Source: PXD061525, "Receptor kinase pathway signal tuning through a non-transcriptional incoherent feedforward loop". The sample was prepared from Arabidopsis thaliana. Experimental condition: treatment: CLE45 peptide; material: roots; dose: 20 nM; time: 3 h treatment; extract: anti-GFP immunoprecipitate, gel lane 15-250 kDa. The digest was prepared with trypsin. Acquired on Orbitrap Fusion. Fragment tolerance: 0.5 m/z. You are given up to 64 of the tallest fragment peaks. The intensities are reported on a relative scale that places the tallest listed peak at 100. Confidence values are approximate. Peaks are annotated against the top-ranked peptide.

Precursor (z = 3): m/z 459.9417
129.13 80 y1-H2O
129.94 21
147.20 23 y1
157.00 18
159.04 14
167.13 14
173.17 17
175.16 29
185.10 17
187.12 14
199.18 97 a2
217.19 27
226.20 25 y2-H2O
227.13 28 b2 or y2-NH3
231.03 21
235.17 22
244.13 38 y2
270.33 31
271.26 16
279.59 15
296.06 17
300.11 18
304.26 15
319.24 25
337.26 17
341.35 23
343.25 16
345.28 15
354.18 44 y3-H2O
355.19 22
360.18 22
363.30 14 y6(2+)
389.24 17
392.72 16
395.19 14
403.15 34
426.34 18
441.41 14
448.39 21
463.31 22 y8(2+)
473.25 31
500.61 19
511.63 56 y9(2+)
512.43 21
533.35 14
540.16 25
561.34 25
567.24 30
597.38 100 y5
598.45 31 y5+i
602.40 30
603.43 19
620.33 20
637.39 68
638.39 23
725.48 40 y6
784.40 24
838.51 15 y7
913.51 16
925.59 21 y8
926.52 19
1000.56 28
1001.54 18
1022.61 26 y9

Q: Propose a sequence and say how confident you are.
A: LLEPSLKPQQPK (confidence 99%)

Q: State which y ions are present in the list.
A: y1, y2, y5, y6, y7, y8 and y9.

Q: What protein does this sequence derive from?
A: non-specific serine/threonine protein kinase (AN1_LOCUS14810, A0A654FCV0), residues 487 to 498; it is shared, with other genes numbering 4.

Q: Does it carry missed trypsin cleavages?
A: Zero.